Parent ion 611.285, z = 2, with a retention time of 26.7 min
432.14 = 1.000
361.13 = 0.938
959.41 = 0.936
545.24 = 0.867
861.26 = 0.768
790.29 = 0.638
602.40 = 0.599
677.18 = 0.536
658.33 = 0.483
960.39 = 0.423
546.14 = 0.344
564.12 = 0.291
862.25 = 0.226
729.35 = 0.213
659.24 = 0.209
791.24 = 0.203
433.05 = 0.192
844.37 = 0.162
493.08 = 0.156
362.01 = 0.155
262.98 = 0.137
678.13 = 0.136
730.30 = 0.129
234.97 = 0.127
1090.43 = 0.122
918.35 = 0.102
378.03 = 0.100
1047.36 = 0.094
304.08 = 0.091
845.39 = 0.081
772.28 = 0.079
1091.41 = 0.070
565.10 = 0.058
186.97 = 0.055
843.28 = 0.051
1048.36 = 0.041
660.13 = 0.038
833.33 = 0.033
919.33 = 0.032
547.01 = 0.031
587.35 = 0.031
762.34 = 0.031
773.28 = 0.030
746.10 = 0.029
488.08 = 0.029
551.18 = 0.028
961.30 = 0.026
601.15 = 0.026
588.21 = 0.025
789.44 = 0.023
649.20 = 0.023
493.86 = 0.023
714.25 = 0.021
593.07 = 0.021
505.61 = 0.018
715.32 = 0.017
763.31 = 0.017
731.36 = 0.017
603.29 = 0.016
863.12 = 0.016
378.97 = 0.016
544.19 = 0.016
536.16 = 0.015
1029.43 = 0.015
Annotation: no ion series assigned
Leading candidate: unknown
Observed mass: 1220.555 Da

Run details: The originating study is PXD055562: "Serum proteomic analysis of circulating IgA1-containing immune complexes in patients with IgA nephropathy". Sample origin: Homo sapiens. Experimental condition: material: blood serum; extract: monomeric IgA1 fraction. Digestion protease: trypsin. Instrument for these spectra: LTQ Orbitrap Velos. Expect fragment mass errors of up to 0.5 m/z.